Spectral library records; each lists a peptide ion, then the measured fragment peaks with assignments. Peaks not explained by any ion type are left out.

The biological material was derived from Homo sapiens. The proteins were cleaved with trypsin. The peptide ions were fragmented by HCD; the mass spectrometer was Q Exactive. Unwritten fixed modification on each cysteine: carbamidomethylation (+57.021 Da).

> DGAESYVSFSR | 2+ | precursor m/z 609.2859
84.045 376 immonium E-H2O
102.056 189 immonium E
120.082 330 immonium F
136.077 298 immonium Y
173.058 859 b2
175.121 280 y1
216.101 187 a3
244.095 510 b3
409.225 155 y3
496.257 584 y4
595.329 528 y5
758.393 449 y6
845.427 999 y7
974.475 451 y8
Estimated confidence: near certain

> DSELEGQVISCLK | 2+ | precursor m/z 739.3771
102.056 378 immonium E
129.103 268 y1-H2O
147.115 361 y1
185.058 206 b2-H2O
203.068 219 b2
243.137 213 int EL
314.101 830 b3-H2O
332.113 660 b3
420.233 224 y3
507.266 692 y4
620.350 424 y5
719.416 355 y6
904.506 999 y8
1033.549 741 y9
1146.637 229 y10
Estimated confidence: near certain